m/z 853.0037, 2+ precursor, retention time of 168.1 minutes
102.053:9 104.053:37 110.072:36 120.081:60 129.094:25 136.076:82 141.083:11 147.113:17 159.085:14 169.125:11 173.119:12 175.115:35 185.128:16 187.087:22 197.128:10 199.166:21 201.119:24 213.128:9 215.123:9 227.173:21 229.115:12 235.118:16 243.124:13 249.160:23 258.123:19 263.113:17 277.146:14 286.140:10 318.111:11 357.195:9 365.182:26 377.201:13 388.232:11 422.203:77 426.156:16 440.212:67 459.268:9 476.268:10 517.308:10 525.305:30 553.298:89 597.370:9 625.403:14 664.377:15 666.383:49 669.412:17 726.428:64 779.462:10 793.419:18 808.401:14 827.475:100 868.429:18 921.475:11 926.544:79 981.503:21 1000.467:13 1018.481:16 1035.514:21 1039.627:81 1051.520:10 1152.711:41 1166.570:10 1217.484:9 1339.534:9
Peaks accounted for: y3 +VNR at 388.232, y4 +A at 459.268, y6 +PL at 669.412, y7 +G at 726.428, y8 +T at 827.475, y9 +V at 926.544, y10 +L at 1039.627, y11 +L at 1152.711, b5 at 440.212, b6 +L at 553.298, b7 +L at 666.383, b8 +L at 779.462, b4-H2O at 365.182, b5-H2O at 422.203, a2 at 197.128, a6 at 525.305, LA internal at 185.128
Matches:
  [-17.0265]-QLGTGLLLVTGPLAVNR (99%)
PTMs: cyclisation to pyroglutamate on the N-terminus | Formula: C77H133N21O22 | Intensity explained: 48% | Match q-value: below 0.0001 | Neutral mass: 1703.993 Da

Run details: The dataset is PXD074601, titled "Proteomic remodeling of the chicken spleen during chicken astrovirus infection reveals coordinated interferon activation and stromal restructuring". The sample was sourced from Gallus gallus. Digested with trypsin. The instrument in this experiment was Q Exactive.